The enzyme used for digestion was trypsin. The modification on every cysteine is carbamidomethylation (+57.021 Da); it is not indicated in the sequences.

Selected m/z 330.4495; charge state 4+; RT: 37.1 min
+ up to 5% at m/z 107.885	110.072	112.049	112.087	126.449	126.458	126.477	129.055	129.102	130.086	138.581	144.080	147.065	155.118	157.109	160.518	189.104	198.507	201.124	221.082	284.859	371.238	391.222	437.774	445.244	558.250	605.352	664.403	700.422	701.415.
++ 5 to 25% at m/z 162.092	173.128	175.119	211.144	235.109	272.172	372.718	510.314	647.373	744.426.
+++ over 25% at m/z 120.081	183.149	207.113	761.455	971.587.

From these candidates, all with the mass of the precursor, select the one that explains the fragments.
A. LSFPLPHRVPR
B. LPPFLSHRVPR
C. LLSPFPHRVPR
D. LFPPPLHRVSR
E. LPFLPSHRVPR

Option A. Matched ions (b and y): 9 for A, 5 for B, 5 for C, 1 for D and 5 for E.

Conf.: 99%
Identified fragments:
- 175.12: y1 +R
- 272.17: y2 +P
- 371.24: y3 +V
- 664.40: y5 +HR
- 761.46: y6 +P
- 437.77: y7 2+ +L
- 971.59: y8 +P
- 201.12: b2 +LS
- 445.24: b4 +FP
- 157.11: y1-H2O
- 510.31: y4-NH3
- 647.37: y5-NH3
- 744.43: y6-NH3
- 372.72: y6-NH3 2+
- 173.13: a2
- 183.15: internal-PL-CO
- 207.11: internal-SF-CO
- 211.14: internal-PL
- 235.11: internal-SF
- 391.22: internal-PHR
- 700.42: internal-PLPHRV
- 110.07: immonium H
- 112.09: immonium R-NH3
- 120.08: immonium F